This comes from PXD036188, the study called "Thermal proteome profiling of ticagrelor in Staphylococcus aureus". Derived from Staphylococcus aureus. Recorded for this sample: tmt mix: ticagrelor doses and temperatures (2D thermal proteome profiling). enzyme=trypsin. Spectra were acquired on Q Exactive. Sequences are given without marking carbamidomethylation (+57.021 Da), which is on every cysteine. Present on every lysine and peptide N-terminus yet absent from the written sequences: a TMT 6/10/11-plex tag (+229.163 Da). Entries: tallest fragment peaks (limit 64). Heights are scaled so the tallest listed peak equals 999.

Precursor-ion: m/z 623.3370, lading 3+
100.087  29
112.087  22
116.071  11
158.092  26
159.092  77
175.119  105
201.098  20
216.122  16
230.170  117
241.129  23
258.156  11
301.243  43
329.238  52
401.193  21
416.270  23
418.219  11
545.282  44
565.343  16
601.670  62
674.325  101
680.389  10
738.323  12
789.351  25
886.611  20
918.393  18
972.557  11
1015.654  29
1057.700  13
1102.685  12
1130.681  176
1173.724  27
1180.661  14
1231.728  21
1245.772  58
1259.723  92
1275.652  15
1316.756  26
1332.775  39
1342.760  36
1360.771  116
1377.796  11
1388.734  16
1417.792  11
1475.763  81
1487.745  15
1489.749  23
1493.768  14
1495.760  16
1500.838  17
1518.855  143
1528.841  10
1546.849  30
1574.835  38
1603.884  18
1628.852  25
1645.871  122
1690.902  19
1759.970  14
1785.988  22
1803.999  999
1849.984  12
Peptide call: VSLKEDETWM[+15.9949]R [very strong]
Modified residues: oxidation on M10
Formula: C76[13C]8H136N18[15N]2O25S
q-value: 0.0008
What each peak is:
mz,ion
175.119,y1
738.323,y5
329.238,b1
416.270,b2
886.611,b4
1015.654,b5
1130.681,b6
1259.723,b7
1360.771,b8
1546.849,b9
158.092,y1-NH3
258.156,y2-CH4SO
545.282,y4-CH4SO
674.325,y5-CH4SO
789.351,y6-CH4SO
918.393,y7-CH4SO
1275.652,y8-CH4SO
1388.734,y9-CH4SO
1475.763,y10-CH4SO
1342.760,b8-H2O
1528.841,b9-H2O
301.243,a1
1102.685,a6
1231.728,a7
1332.775,a8
1518.855,a9
112.087,imm(R-NH3)
159.092,imm(W)
230.170,whole tag